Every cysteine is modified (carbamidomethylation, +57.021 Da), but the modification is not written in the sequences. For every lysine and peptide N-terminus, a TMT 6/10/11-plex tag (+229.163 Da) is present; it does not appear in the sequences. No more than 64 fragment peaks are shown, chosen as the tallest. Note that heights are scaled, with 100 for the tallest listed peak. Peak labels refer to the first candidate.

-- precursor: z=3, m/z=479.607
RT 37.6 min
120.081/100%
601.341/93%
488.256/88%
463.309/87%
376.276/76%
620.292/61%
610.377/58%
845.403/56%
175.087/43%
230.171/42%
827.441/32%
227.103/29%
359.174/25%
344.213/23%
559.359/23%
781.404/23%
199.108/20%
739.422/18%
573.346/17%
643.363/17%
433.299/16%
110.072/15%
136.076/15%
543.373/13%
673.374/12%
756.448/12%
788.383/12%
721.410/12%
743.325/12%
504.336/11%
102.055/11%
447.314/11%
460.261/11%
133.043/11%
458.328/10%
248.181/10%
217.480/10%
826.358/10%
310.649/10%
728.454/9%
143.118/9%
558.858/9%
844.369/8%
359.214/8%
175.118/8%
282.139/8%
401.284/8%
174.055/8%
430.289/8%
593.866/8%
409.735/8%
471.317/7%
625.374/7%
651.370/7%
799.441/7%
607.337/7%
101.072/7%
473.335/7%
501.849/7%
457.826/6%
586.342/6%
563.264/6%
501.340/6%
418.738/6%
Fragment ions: 376.276 [y(1)] | 463.309 [y(2)] | 610.377 [y(3)] | 739.422 [y(4)] | 418.738 [y(5)++] | 359.214 [b(1)] | 488.256 [b(2)] | 601.341 [b(3)] | 827.441 [b(5)] | 721.410 [y(4)-H2O] | 409.735 [y(5)-H2O++] | 460.261 [a(2)] | 573.346 [a(3)] | 799.441 [a(5)] | 199.108 [int PE-CO] | 227.103 [int PE] | 102.055 [imm. E] | 120.081 [imm. F] | 230.171 [tag ion]
Best match: EEIPEFSK (prob. 99%)
Formula: C60[13C]8H107N11[15N]2O20; Matched intensity: 54%; Bond coverage: 7 of 7; From protein: NADPH--cytochrome P450 reductase (Por, P00388); Residues whose order the peaks leave open: none

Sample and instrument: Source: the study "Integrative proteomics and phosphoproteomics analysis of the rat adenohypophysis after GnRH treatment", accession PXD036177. Organism of origin: Rattus norvegicus. The sample: material: adenohypophysis; multiplexed conditions: negative control and GnRH (gonadorelin) treated. Cleaved with trypsin. For these measurements the instrument was Q Exactive HF and fragmentation was done by HCD.